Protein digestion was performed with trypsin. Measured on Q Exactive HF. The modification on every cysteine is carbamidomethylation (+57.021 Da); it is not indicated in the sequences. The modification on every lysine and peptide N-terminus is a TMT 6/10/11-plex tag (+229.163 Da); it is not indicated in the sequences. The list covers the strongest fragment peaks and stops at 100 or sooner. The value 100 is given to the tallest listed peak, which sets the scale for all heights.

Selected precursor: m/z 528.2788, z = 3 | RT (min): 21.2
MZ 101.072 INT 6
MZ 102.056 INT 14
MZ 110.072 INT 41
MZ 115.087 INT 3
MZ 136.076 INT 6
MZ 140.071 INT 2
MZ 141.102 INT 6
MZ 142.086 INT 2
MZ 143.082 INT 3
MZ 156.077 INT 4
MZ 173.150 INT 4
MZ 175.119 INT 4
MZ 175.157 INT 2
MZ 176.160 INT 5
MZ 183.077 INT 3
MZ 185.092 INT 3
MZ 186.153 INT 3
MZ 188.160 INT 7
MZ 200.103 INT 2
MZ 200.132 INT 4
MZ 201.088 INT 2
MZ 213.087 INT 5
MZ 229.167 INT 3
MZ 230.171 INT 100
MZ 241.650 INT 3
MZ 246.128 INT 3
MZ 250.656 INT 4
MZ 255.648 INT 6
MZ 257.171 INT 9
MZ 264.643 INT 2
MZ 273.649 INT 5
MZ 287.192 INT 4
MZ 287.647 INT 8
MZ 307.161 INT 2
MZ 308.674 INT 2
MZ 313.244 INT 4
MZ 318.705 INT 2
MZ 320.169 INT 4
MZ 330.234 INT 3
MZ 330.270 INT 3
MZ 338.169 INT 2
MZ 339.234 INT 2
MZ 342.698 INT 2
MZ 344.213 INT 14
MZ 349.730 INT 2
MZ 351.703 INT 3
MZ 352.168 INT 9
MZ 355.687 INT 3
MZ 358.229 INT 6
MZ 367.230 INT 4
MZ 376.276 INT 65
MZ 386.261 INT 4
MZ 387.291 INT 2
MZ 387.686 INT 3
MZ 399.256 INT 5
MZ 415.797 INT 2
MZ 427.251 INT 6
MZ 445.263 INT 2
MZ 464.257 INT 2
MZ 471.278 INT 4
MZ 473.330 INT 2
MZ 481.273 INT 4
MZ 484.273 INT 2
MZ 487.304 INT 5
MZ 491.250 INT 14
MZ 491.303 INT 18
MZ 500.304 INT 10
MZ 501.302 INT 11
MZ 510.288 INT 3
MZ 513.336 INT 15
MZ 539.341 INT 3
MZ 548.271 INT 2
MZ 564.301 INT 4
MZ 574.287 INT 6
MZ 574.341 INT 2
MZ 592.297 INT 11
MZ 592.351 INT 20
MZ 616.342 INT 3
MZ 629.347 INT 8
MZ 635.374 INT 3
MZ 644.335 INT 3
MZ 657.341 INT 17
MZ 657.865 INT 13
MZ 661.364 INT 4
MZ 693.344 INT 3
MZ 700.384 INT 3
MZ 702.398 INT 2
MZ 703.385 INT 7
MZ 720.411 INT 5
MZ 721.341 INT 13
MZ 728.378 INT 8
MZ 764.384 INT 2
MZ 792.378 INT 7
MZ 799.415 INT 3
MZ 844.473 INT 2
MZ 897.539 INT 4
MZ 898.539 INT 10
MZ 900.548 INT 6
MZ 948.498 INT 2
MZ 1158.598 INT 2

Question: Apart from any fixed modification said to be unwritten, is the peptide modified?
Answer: Modified: yes (oxidation on M3).

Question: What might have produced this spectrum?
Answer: GGM(+15.99)TEAAQTDK
Match probability: 0.99
Could also be: none in contention

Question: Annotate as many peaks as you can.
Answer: 230.171 = whole tag, 376.276 = y1, 592.351 = y3, 491.303 = y2, 657.341 = b5-CH4SO, 102.056 = imm. E, 491.250 = b3, 344.213 = b2, 721.341 = b5, 592.297 = b4, 728.378 = b6-CH4SO, 703.385 = y4-NH3, 792.378 = b6, 574.287 = b4-H2O, 427.251 = b3-CH4SO, 101.072 = imm. Q, 720.411 = y4, 287.192 = b1, 564.301 = a4, 351.703 = y4-H2O++, 799.415 = b7-CH4SO, 693.344 = a5, 702.398 = y4-H2O, 574.341 = y3-H2O, 764.384 = a6, 844.473 = y6-H2O

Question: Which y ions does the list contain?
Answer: y1, y2, y3 and y4.

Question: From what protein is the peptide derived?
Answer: BAG family molecular chaperone regulator 3 (Bag3, Q9JLV1), residues 142 to 152.

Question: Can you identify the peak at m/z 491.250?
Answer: For m/z 491.250, the assignment is b3: the first 3 residues (GGM), charge 1+.

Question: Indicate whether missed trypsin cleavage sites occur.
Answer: Zero missed sites.